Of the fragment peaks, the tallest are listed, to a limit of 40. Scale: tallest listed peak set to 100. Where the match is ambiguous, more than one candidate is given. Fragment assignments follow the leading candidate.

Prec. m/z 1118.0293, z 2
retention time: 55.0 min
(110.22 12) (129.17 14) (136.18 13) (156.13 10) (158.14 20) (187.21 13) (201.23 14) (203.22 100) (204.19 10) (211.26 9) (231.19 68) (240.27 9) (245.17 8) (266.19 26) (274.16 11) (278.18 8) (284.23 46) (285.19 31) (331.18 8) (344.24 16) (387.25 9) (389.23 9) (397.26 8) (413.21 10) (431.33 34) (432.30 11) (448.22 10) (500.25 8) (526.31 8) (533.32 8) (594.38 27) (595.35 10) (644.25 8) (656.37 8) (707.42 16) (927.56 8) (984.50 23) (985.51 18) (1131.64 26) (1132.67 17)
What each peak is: 284.23 y2, 594.38 y4, 707.42 y5, 927.56 y7, 984.50 y8, 1131.64 y9, 231.19 b2, 344.24 b3, 129.17 y1-H2O, 266.19 y2-H2O, 656.37 b7-H2O, 203.22 a2, 413.21 b4-H2O or y3-H2O, 431.33 y3 or b4, 110.22 imm H, 136.18 imm Y, 595.35 y4+i, 985.51 y8+i, 1132.67 y9+i
Best hit: MVLSGEGSDEVFGGYLYFHK
Confidence: 0.90
Calculated monoisotopic mass: 2234.0354 Da | Precursor mass error: +3.9 ppm | Matched intensity: 68% | Cleavages seen: 8 of 19 | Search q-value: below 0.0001 | Residues the ladder does not order: M1-V2, S4-V11, G14-Y15, Y17-F18, H19-K20

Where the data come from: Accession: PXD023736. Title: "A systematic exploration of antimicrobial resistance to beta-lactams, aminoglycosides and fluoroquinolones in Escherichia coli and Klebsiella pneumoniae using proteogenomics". Sample organism: Escherichia coli. The sample was digested using trypsin. Run on Orbitrap Fusion Lumos, fragmented with HCD. MS2 resolution: low (0.5 m/z tolerance).